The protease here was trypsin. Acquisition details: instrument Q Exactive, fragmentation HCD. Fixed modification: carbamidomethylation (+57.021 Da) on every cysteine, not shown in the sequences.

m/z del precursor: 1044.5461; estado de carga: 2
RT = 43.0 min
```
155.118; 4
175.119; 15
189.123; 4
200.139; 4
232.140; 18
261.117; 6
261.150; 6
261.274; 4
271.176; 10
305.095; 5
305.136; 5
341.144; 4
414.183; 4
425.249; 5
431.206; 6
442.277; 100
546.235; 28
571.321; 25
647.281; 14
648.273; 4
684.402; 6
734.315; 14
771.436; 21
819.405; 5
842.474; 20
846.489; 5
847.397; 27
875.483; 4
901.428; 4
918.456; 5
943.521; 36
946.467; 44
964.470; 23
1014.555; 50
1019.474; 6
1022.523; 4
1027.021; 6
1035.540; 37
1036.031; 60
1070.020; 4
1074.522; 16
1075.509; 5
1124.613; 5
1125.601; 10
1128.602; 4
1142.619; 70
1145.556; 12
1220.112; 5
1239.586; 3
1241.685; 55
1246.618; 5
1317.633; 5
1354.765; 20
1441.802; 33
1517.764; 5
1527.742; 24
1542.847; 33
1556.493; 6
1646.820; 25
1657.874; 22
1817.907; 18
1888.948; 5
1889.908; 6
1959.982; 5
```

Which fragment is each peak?
y(1) 175.119
b(2) 200.139
y(2) 232.140
b(3) 271.176
b(4)-NH3 414.183
y(4)-NH3 425.249
b(4) 431.206
y(4) 442.277
b(5) 546.235
y(5) 571.321
b(6) 647.281
y(6) 684.402
b(7) 734.315
y(7) 771.436
a(8) 819.405
y(8) 842.474
b(8) 847.397
y(9) 943.521
b(9) 946.467
y(10) 1014.555
parent-H2O++ 1035.540
parent-NH3++ 1036.031
b(10) 1074.522
y(11)-H2O 1124.613
y(11)-NH3 1125.601
y(11) 1142.619
b(11) 1145.556
y(12) 1241.685
b(12) 1246.618
b(13) 1317.633
y(13) 1354.765
y(14) 1441.802
b(15) 1517.764
y(15) 1542.847
b(16) 1646.820
y(16) 1657.874
y(17) 1817.907
y(18) 1888.948
y(19) 1959.982

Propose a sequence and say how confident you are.
KAACDTSLVQATASLEPIGR
Confidence in the match: very high
Other possibilities: none in contention

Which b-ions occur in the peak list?
b2, b3, b4, b5, b6, b7, b8, b9, b10, b11, b12, b13, b15 and b16.

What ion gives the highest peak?
mz=442.277; ion=y(4); description=the last 4 residues (PIGR), charge 1+